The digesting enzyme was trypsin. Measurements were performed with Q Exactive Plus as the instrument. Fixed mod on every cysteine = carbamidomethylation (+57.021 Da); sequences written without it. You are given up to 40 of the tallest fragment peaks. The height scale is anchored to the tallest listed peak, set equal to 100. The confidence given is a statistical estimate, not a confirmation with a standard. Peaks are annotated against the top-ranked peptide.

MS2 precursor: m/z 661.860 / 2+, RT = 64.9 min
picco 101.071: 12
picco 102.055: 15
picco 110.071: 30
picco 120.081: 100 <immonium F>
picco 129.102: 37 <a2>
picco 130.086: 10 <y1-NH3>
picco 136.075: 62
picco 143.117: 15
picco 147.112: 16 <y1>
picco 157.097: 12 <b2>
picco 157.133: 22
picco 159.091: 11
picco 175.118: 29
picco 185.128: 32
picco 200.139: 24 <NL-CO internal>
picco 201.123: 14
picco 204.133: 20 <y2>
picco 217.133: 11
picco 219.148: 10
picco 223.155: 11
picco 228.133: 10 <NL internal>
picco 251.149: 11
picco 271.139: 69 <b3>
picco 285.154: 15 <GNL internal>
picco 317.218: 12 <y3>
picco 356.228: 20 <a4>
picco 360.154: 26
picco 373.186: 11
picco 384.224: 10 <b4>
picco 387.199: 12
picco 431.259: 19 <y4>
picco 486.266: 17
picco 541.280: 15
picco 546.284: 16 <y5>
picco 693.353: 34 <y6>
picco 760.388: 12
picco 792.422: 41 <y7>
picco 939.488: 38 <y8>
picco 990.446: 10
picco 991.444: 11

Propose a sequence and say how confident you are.
VGNLFVFDNLGK 99%

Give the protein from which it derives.
Tr-type G domain-containing protein (PHATRDRAFT_23444, B7GBQ5), residues 317 to 328.

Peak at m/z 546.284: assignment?
The annotation at m/z 546.284 is y5, which stands for the last 5 residues (DNLGK), charge 1+.

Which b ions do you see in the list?
b2, b3 and b4.

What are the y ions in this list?
y1, y2, y3, y4, y5, y6, y7 and y8.